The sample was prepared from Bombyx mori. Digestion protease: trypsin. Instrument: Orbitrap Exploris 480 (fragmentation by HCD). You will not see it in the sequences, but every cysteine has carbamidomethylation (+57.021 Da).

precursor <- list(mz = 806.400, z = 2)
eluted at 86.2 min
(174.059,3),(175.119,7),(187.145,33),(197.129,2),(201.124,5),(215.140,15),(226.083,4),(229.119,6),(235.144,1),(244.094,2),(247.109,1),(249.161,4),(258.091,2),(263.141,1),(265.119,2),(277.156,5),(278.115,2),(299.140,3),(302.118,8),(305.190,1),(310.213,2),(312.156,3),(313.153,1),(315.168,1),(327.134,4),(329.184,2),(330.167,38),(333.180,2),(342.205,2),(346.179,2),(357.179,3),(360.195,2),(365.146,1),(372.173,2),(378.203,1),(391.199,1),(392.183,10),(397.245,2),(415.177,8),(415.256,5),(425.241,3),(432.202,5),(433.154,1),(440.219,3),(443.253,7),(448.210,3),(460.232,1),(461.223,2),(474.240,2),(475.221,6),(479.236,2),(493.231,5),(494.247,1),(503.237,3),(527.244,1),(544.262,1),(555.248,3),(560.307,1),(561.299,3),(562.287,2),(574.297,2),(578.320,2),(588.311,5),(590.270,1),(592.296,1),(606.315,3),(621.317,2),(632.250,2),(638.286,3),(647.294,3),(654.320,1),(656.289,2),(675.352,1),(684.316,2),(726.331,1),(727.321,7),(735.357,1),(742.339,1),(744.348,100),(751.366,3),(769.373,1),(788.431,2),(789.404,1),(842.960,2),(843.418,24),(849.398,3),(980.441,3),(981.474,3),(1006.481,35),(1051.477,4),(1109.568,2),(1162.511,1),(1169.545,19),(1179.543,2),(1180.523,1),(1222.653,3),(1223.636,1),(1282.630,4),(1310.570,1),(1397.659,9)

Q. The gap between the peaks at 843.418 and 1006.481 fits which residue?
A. It works out to 163.063, which fits tyrosine (Y) (residue mass 163.063).

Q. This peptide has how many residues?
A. It contains 14 residues.

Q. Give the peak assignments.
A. 175.12 is y1 | 432.20 is y3 | 503.24 is y4 | 590.27 is y5 | 647.29 is y6 | 744.35 is y7 | 843.42 is y8 | 1006.48 is y9 | 1169.55 is y10 | 1282.63 is y11 | 1397.66 is y12 | 215.14 is b2 | 330.17 is b3 | 443.25 is b4 | 606.32 is b5 | 769.37 is b6 | 415.18 is y3-NH3 | 726.33 is y7-H2O | 727.32 is y7-NH3 | 197.13 is b2-H2O | 312.16 is b3-H2O | 425.24 is b4-H2O | 588.31 is b5-H2O | 751.37 is b6-H2O | 187.15 is a2 | 415.26 is a4 | 578.32 is a5 | 201.12 is ID-CO internal | 229.12 is ID internal | 235.14 is YV-CO internal | 249.16 is LY-CO internal | 258.09 is PC internal | 263.14 is YV internal | 277.16 is LY internal | 299.14 is YY-CO internal | 313.15 is PGSA internal | 327.13 is YY internal | 342.21 is IDL internal | 360.20 is YVP internal | 392.18 is DLY internal | 440.22 is LYY internal | 555.25 is DLYY internal

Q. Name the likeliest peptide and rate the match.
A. TIDLYYVPGSAPCR
Match probability: 0.99

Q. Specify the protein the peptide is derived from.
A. Glutathione S-transferase delta (GST delta, Q60GK5), residues 2 to 15.

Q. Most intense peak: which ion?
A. It is y7 at m/z 744.348: the last 7 residues (PGSAPCR), charge 1+.

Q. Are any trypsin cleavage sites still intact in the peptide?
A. No missed sites.